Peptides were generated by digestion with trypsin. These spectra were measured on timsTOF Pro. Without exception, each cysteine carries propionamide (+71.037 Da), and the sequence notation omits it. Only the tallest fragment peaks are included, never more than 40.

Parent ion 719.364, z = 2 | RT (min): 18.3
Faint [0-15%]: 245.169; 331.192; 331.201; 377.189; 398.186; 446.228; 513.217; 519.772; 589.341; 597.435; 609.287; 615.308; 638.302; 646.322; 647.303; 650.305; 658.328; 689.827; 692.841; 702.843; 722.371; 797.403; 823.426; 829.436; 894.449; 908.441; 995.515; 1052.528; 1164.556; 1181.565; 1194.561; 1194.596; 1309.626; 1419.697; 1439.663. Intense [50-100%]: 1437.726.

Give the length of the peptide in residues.
13 amino acid residues.

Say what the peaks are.
331.201 = y3 +SPK, 446.228 = y4 +D, 609.287 = y5 +Y, 722.371 = y6 +L, 823.426 = y7 +T, 894.449 = y8 +A, 995.515 = y9 +T, 1052.528 = y10 +G, 1181.565 = y11 +E, 1309.626 = y12 +Q, 615.308 = b6, 829.436 = b8 +TL, 1194.561 = b11 +YDS, 646.322 = b12++ +P, 1164.556 = y11-NH3, 1437.726 = precursor

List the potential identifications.
KQEGTATLYDSPK (0.99)

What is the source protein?
Protein unc-13 homolog C (UNC13C, Q8NB66), residues 590 to 602.

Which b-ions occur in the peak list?
b6, b8, b11 and b12.

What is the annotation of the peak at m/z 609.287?
The m/z 609.287 peak is y5, meaning the last 5 residues (YDSPK), charge 1+.